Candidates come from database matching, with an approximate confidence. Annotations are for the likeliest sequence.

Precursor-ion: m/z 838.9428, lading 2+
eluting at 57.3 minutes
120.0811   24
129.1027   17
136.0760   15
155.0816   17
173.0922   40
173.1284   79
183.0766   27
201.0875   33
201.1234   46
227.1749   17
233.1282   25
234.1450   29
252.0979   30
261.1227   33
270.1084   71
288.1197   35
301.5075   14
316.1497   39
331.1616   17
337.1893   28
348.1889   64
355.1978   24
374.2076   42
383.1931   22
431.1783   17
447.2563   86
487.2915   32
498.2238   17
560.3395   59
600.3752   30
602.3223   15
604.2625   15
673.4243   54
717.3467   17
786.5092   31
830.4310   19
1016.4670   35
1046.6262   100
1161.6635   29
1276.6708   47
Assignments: 129.1027 y1-H2O | 136.0760 imm. Y | 173.0922 a2 | 173.1284 int SL-CO | 183.0766 b2-H2O | 201.0875 b2 | 201.1234 int SL | 227.1749 int IL | 233.1282 int PY-CO | 234.1450 y2 | 261.1227 int PY | 270.1084 b3-H2O | 288.1197 b3 | 316.1497 int SLD | 331.1616 y3-NH3 | 348.1889 y3 | 374.2076 int PYI | 383.1931 b4-H2O | 431.1783 int SLDD | 447.2563 y4 | 487.2915 int PYIL | 498.2238 b5-H2O | 560.3395 y5 | 600.3752 int PYILI | 673.4243 y6 | 786.5092 y7 | 830.4310 precursor-NH3²⁺ | 1046.6262 y9 | 1276.6708 y11
Possible peptides:
  EASLDDPYILIVNSK, probability 99%
Modifications: none; Formula: C75H121N17O26; Precursor mass error: +2.5 ppm; Matched intensity: 82%; Source protein: Chaperonin GroEL (groL, A0ABY6I7C9); Protein positions: 210-224; Organism: Streptomyces peucetius; Termini: one end was not made by the enzyme

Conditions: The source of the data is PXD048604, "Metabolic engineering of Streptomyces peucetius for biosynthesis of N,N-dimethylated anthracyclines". Species: Streptomyces peucetius subsp. caesius. The protein sample was treated with trypsin for digestion. The instrument was Q Exactive HF, and the fragmentation method was HCD.